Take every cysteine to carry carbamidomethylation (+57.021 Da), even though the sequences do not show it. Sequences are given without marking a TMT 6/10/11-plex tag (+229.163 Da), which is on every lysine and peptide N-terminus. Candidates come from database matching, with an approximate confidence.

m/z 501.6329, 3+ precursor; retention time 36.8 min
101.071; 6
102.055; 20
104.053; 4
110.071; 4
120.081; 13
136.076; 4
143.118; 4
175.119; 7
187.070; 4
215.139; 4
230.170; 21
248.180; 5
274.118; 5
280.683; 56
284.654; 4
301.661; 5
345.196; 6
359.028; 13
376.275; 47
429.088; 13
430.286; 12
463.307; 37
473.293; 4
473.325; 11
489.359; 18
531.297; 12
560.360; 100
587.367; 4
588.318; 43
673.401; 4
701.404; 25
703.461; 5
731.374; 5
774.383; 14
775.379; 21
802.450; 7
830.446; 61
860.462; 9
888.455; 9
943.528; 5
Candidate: DSVGIEIPSK
Certainty: confident
Chemical formula: C61[13C]8H117N13[15N]2O21
Theoretical neutral mass: 1501.8758 Da
Precursor error: +0.7 ppm
Cleavages seen: 8 of 9
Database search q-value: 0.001
Observed mass: 1501.877 Da
Interpreted peaks:
y3 560.360
b6 830.446
y3^2 280.683
y1 376.275
b4 588.318
y2 463.307
b5 701.404
whole tag 230.170
imm E 102.055
b3 531.297
a6 802.450
b1 345.196
b7 943.528

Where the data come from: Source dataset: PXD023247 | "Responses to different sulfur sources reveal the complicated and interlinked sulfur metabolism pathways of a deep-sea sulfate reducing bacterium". In terms of species, the sample is from Oceanidesulfovibrio marinus. Proteolysis was carried out with trypsin. Precursors were fragmented using HCD; instrument: Q Exactive Plus.